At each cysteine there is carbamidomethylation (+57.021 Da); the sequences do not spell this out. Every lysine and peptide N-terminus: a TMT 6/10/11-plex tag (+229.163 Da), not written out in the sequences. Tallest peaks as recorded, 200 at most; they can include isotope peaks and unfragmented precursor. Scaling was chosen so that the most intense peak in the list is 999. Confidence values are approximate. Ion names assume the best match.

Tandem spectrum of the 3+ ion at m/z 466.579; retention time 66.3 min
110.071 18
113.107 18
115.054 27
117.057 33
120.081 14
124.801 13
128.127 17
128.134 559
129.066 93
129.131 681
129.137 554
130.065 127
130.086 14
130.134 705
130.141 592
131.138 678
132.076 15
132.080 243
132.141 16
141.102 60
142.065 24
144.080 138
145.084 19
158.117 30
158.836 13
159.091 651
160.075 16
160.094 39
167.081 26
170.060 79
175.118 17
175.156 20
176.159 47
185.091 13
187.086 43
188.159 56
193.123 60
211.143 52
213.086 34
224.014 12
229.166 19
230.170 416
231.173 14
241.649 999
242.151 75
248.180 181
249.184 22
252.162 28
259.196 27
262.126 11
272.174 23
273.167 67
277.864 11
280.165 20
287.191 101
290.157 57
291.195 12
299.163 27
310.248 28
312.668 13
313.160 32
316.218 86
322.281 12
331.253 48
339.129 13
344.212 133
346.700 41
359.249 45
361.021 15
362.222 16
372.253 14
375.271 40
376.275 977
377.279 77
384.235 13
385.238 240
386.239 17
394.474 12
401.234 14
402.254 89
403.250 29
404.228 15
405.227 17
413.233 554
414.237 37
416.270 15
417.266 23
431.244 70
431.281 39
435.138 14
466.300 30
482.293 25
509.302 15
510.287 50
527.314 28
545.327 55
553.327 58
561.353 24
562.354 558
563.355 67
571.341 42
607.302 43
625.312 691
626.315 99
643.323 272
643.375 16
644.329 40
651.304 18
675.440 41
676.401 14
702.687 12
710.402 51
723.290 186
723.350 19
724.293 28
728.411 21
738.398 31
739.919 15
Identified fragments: 128.127 reporter, 128.134 reporter, 129.131 reporter, 129.137 reporter, 130.134 reporter, 130.141 reporter, 131.138 reporter, 132.141 reporter M+1, 159.091 W immonium, 160.094 W immonium M+1, 185.091 int(PD-28), 213.086 int(PD), 230.170 whole tag, 231.173 whole tag M+1, 259.196 a1, 273.167 y2-17(2+), 287.191 b1, 316.218 a2, 344.212 b2, 359.249 y1-17, 376.275 y1, 377.279 y1 M+1, 413.233 b3-98, 414.237 b3-98 M+1, 510.287 b4-98, 545.327 y2-17, 562.354 y2, 563.355 y2 M+1, 625.312 b5-98, 626.315 b5-98 M+1, 675.440 y3, 723.290 b5, 724.293 b5 M+1, 738.398 b6-98
ID: GGS(+79.97)PDLWK, 0.99
Molecular formula: C55[13C]8H99N12[15N]2O19P
Theoretical neutral mass: 1396.7158 Da
Share of listed intensity explained: 67%
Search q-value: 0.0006
From protein: Chromosome alignment-maintaining phosphoprotein 1 (CHAMP1, Q96JM3)
Residues: 474-481
Species: Homo sapiens
Neutral mass: 1396.715 Da
Residues whose order the peaks leave open: S3-D5

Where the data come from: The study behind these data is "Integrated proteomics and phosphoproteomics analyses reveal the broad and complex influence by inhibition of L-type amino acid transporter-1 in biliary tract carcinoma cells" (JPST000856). Biological source: Homo sapiens. Sample details: strain: KKU-100; material: biliary tract cancer cells; extract: IMAC phosphopeptide enrichment. Peptides were produced with trypsin as the protease. Spectra from Q Exactive.